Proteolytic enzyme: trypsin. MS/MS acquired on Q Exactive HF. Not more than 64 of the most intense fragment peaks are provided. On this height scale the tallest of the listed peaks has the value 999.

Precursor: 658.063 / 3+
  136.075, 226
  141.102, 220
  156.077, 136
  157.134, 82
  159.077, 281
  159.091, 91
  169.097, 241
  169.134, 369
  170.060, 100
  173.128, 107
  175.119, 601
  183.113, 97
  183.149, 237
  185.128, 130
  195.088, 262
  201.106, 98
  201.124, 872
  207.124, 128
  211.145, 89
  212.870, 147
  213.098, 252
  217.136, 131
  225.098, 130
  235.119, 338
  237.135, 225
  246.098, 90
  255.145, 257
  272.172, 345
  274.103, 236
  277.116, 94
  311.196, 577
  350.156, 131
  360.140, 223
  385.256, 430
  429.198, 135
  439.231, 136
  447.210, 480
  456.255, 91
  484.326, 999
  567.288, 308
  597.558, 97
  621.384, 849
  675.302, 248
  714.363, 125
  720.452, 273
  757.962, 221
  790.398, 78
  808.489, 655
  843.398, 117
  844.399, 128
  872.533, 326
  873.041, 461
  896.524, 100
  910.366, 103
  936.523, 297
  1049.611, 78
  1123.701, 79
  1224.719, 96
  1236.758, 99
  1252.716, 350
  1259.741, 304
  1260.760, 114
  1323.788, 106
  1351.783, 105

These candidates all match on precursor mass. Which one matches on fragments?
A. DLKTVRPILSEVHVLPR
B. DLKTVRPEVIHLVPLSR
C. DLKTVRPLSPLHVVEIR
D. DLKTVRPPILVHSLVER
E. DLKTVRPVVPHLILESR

Best fit: A

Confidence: secure, 99%
Assigned peaks: 175.119 (y1); 272.172 (y2); 385.256 (y3); 484.326 (y4); 621.384 (y5); 311.196 (y5 2+); 720.452 (y6); 936.523 (y8); 1049.611 (y9); 1259.741 (y11); 757.962 (y13 2+); 808.489 (y14 2+); 872.533 (y15 2+); 1252.716 (b11); 1351.783 (b12); 255.145 (y2-NH3); 201.124 (a2); 183.149 (int PI-CO); 211.145 (int PI); 237.135 (int VH); 873.041 (y15 2+ iso1)